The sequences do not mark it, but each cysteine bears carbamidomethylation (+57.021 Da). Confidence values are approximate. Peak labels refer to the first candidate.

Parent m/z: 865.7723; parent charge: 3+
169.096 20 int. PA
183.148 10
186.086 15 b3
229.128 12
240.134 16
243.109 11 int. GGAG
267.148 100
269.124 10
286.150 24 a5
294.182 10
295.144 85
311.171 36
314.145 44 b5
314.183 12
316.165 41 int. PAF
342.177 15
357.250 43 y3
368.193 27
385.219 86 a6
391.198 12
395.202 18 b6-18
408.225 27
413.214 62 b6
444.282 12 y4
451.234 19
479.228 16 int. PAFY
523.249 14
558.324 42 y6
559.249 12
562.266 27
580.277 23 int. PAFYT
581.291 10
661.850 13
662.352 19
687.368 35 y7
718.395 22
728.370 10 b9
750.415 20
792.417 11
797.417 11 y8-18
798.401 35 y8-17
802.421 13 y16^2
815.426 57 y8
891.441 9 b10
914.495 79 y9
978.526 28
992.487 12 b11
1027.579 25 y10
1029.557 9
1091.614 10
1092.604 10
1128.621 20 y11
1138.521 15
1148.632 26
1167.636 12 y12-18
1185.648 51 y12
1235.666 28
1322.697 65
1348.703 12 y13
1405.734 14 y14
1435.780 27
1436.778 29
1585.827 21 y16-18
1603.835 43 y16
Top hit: AGGAGVPAFYTPTGYGTLVQEGGSPIK
Probability: 99%
Formula: C118H179N29O37
Bond coverage: 17 of 26
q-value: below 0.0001
Protein match: Succinyl-CoA:3-ketoacid coenzyme A transferase 1, mitochondrial (OXCT1, P55809)
Position in protein: 147-173
Observed mass: 2594.295 Da
Residues whose order the peaks leave open: A1-G3, A4-G5, P7-F9, P12-T13, P25-K27
Probable second peptide in the scan: FFLSSGLIDKVDNFK/2 at m/z 865.46, with y2 at 294.182, b2 at 295.144, b3 at 408.225, y4 at 523.249, y6 at 750.415, y8 at 978.526, y9 at 1091.614, y10 at 1148.632, y11 at 1235.666, b12 at 1322.697, y13 at 1435.780

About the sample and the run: The sample was obtained from Homo sapiens. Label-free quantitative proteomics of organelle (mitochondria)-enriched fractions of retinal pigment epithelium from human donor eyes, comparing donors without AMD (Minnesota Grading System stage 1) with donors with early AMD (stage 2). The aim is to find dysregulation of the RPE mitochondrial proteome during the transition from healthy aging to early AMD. Conditions of this sample: material: retinal pigment epithelium, organelle-enriched fraction; clinical group: no AMD (Minnesota Grading System stage 1). The peptides result from digestion with trypsin. Data were collected on Orbitrap Fusion Lumos.